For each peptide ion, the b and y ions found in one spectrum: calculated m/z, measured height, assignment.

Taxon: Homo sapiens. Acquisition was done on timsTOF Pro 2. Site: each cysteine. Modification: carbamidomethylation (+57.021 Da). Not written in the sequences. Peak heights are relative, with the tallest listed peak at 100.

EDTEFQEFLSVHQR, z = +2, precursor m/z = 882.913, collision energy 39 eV
346.124	55	b3
440.236	52	y3
475.167	100	b4
539.305	53	y4
622.235	80	b5
626.337	93	y5
739.421	33	y6
750.294	11	b6
879.337	10	b7
886.489	92	y7
1015.532	55	y8
1143.591	95	y9
1290.659	29	y10

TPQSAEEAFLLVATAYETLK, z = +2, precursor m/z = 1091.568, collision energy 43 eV
485.235	86	b5
490.287	27	y4
614.278	56	b6
724.388	41	y6
814.358	100	b8
825.435	78	y7
896.472	39	y8
961.426	20	b9
995.541	24	y9
1108.625	71	y10
1187.594	23	b11
1286.663	70	b12

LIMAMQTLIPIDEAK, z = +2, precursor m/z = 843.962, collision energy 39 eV
218.150	11	y2
227.175	2	b2
347.193	18	y3
358.216	14	b3
429.253	19	b4
462.219	3	y4
560.294	10	b5
575.304	12	y5
672.356	100	y6
688.352	13	b6
785.440	17	y7
789.400	14	b7
898.524	17	y8
902.484	16	b8
999.572	10	y9
1015.568	11	b9
1112.621	4	b10
1127.631	11	y10
1258.671	12	y11
1329.708	11	y12
1460.749	8	y13

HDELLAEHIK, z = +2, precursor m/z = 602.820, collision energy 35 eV
253.093	92	b2
382.136	78	b3
397.256	66	y3
495.220	81	b4
526.298	76	y4
597.336	54	y5
608.304	77	b5
679.341	83	b6
710.420	40	y6
808.384	96	b7
823.504	76	y7
945.442	36	b8
952.546	100	y8
1067.573	53	y9

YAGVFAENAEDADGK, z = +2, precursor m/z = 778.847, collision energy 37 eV
292.129	92	b3
391.198	92	b4
538.266	75	b5
634.268	100	y6
705.305	26	y7
738.346	100	b7
819.348	66	y8
948.391	84	y9
1019.428	97	y10
1166.496	67	y11
1167.495	58	b11

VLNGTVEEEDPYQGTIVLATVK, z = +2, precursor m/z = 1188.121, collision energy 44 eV
347.229	71	y3
418.266	59	y4
485.272	35	b5
531.350	81	y5
630.419	58	y6
713.383	95	b7
901.572	52	y9
971.468	42	b9
1029.630	35	y10
1086.495	100	b10
1289.746	41	y12
1346.611	32	b12
1404.773	18	y13
1531.691	22	b14
1662.859	23	y15

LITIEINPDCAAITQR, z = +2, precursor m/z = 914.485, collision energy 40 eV
303.178	60	y2
328.223	49	b3
404.225	65	y3
441.307	56	b4
517.309	14	y4
570.350	69	b5
588.346	35	y5
659.383	30	y6
683.434	34	b6
797.477	73	b7
819.414	51	y7
894.529	35	b8
934.441	31	y8
1031.494	100	y9
1145.537	61	y10
1169.587	27	b10
1240.624	10	b11
1258.621	29	y11
1311.661	15	b12
1387.663	9	y12
1424.745	39	b13
1500.748	14	y13
1525.793	12	b14
1601.795	11	y14

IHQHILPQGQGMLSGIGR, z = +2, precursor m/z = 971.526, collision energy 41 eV
379.209	75	b3
516.268	98	b4
602.362	20	y6
629.352	55	b5
742.436	36	b6
1200.615	36	y12
1313.699	100	y13

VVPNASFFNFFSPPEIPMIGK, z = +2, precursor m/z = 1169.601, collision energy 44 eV
545.312	54	y5
568.309	63	b6
715.377	51	b7
981.544	37	y9
1215.644	100	y11
1357.658	10	b12

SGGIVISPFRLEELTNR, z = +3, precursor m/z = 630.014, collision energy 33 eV
202.082	73	b3
289.162	30	y2
315.166	33	b4
414.235	27	b5
503.294	36	y4
515.786	18	y8++
614.351	24	b7
632.336	39	y5
637.846	67	y10++
681.362	31	y11++
737.904	100	y12++
761.379	30	y6
787.438	77	y13++
872.491	38	y15++
874.463	54	y7
901.002	42	y16++

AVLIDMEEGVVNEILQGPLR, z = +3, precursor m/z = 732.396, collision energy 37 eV
442.277	41	y4
512.308	34	b5
570.336	100	y5
643.348	19	b6
683.420	48	y6
712.399	62	y13++
796.504	79	y7
901.434	22	b8
925.547	8	y8
958.455	48	b9
1039.589	8	y9
1138.658	56	y10

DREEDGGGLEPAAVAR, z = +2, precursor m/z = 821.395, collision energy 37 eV
530.221	64	b4
584.352	100	y6
645.247	47	b5
997.543	45	y11
1058.438	27	b10

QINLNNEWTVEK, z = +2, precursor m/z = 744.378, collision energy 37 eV
356.193	90	b3
375.224	52	y3
476.271	100	y4
583.320	89	b5
662.351	45	y5
791.393	24	y6
905.436	10	y7
1019.479	47	y8
1246.606	47	y10

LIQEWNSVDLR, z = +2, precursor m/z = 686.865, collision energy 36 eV
288.203	62	y2
355.234	80	b3
403.230	84	y3
484.277	10	b4
502.298	42	y4
589.330	73	y5
670.356	21	b5
703.373	98	y6
889.453	88	y7
1018.495	80	y8
1146.554	100	y9